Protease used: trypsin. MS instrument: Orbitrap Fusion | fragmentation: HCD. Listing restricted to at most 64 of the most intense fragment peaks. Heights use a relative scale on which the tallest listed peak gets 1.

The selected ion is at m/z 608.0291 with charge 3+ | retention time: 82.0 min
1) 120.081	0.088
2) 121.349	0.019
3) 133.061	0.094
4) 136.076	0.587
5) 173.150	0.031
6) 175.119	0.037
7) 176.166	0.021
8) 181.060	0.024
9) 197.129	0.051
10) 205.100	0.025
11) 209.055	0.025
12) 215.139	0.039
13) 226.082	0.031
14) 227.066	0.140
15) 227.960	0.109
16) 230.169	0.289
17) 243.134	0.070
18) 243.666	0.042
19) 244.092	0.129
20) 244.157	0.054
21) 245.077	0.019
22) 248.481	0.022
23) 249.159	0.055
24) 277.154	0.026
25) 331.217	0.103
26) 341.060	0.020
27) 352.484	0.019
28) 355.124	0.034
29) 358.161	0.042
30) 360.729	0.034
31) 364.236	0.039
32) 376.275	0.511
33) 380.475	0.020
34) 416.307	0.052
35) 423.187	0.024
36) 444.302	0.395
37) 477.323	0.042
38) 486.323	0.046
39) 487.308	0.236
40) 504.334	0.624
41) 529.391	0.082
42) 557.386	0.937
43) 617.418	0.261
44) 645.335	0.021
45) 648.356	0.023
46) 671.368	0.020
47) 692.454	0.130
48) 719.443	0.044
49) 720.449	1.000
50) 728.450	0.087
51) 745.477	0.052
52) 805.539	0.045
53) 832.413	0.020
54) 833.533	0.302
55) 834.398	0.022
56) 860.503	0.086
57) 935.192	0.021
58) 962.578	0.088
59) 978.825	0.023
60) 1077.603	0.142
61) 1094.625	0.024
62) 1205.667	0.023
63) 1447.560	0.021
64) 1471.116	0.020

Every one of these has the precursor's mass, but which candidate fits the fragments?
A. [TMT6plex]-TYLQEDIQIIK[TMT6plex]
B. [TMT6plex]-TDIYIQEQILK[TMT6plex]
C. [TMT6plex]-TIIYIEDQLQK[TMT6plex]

C: [TMT6plex]-TIIYIEDQLQK[TMT6plex]. Count the b and y ions that match: 2 for A, 2 for B and 13 for C.

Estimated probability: 99%
Fragment annotation: {"y1": 376.275, "y2": 504.334, "y3": 617.418, "y4": 745.477, "y5": 860.503, "b1": 331.217, "b2": 444.302, "b3": 557.386, "b4": 720.449, "b5": 833.533, "b6": 962.578, "b7": 1077.603, "b8": 1205.667, "y2-H2O": 486.323, "y2-NH3": 487.308, "y2-NH3++": 244.157, "y4-NH3": 728.450, "a2": 416.307, "a3": 529.391, "a4": 692.454, "a5": 805.539, "int IE-CO": 215.139, "int ED-H2O": 227.066, "int IE": 243.134, "int DQ": 244.092, "int ED": 245.077, "int IY-CO": 249.159, "int IY": 277.154, "int IED": 358.161, "imm(Y)": 136.076, "cleaved tag": 230.169}